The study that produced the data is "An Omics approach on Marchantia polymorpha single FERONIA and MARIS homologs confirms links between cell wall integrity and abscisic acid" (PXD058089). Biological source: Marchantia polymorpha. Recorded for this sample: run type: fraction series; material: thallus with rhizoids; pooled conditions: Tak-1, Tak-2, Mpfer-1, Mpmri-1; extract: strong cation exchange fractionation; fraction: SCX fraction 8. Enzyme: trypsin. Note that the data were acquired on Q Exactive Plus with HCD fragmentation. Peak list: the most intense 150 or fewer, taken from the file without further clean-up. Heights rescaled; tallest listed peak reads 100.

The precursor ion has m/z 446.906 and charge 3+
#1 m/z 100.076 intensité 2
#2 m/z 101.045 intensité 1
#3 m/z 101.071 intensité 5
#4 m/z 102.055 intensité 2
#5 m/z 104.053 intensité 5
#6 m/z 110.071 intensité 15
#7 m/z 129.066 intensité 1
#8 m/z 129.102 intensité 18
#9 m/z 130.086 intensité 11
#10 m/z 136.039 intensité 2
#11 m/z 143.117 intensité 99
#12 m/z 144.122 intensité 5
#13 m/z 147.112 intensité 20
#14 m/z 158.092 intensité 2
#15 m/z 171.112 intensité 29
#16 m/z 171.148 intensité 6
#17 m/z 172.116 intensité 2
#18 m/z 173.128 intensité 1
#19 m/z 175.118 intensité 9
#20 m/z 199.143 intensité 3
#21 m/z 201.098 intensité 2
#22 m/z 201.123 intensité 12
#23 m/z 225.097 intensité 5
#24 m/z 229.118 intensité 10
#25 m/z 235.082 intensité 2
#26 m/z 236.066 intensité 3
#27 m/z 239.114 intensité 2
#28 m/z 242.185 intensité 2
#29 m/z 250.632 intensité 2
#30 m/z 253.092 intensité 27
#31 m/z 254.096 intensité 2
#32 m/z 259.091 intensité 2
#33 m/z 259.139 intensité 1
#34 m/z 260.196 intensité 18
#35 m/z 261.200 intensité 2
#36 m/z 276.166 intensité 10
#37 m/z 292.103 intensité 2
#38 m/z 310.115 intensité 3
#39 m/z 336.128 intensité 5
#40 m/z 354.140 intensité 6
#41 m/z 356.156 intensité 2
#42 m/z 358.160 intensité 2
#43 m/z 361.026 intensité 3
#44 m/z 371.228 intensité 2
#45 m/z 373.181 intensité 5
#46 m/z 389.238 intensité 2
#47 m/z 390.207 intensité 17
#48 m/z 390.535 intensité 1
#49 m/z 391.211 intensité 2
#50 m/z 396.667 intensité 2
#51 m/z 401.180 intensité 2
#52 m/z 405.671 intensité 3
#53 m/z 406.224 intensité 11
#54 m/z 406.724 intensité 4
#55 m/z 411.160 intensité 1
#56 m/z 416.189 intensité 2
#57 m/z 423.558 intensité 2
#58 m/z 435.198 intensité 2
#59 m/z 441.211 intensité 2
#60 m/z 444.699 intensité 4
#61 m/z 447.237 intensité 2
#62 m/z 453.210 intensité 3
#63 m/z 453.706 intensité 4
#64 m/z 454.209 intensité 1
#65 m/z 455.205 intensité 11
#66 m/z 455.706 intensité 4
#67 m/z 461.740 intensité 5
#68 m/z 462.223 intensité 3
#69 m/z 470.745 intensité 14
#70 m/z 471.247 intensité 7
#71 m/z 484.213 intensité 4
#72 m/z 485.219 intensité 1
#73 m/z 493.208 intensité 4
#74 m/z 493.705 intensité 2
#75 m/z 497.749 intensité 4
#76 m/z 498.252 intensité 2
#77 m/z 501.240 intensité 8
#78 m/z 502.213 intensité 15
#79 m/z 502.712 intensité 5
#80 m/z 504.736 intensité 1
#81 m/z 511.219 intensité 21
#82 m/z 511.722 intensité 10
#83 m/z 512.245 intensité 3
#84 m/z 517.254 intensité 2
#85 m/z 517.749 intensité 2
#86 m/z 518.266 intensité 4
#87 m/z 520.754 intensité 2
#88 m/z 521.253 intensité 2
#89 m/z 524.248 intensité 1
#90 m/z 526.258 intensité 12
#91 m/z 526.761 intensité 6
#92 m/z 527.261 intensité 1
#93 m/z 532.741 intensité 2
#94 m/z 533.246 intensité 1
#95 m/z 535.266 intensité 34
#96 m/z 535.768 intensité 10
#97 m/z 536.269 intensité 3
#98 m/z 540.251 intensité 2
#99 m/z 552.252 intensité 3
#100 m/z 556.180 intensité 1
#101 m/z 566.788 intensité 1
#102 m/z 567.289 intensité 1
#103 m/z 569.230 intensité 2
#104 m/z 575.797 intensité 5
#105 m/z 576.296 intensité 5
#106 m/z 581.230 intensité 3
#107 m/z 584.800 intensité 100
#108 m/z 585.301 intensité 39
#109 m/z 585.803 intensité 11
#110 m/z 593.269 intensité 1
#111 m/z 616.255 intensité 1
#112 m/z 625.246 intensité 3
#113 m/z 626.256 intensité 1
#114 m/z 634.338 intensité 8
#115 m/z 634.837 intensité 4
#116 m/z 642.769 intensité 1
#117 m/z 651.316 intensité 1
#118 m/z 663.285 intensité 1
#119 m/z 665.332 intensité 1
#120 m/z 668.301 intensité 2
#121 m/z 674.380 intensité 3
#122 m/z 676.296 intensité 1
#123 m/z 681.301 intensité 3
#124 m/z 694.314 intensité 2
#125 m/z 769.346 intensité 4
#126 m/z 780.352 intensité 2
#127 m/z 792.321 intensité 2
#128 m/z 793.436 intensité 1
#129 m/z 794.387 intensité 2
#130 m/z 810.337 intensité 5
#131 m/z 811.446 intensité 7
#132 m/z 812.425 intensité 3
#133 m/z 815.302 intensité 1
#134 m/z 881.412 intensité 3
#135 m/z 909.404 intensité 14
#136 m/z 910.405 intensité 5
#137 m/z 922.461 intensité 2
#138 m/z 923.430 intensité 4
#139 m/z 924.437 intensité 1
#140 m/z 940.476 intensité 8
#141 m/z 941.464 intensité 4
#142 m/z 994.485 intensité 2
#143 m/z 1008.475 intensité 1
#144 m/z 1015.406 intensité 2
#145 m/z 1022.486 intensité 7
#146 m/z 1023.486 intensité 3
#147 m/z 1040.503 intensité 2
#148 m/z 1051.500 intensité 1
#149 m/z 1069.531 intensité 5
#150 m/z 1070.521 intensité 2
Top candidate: AVVEEHREELK, probability 0.99
Formula: C57H95N17O20
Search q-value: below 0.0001
Protein: CBS domain-containing protein (AXG93_4751s1240, A0A176VE52)
Location: 178-188
Protein's organism: Marchantia polymorpha
Neutral mass: 1337.696 Da
Ions assigned: 102.06 imm E | 110.07 imm H | 129.10 y1-18 | 130.09 y1-17 | 143.12 a2 | 144.12 a2 iso1 | 147.11 y1 | 171.11 b2 | 171.15 internal VV-28 | 172.12 b2 iso1 | 199.14 internal VV | 201.12 internal VE-28 | 229.12 internal VE | 242.19 a3 | 259.09 internal EE | 260.20 y2 | 261.20 y2 iso1 | 358.16 internal VEE | 371.23 y3-18 | 389.24 y3 | 406.22 y6^2 | 406.72 y6^2 iso1 | 461.74 y7-18^2 | 470.75 y7^2 | 471.25 y7^2 iso1 | 526.26 y8-18^2 | 526.76 y8-18^2 iso1 | 527.26 y8-18^2 iso2 | 535.27 y8^2 | 535.77 y8^2 iso1 | 536.27 y8^2 iso2 | 552.25 internal EEHR | 575.80 y9-18^2 | 576.30 y9-18^2 iso1 | 584.80 y9^2 | 585.30 y9^2 iso1 | 585.80 y9^2 iso2 | 634.34 y10^2 | 634.84 y10^2 iso1 | 674.38 y5 | 793.44 y6-18 | 811.45 y6 | 940.48 y7 | 1069.53 y8
Another precursor seems to contribute: DHTVSATHGDMDQNTR, 4+, precursor 446.95. Ions: 175.12 y1 | 253.09 b2 | 276.17 y2 | 354.14 b3 | 390.21 y3 | 453.21 b4 | 518.27 y4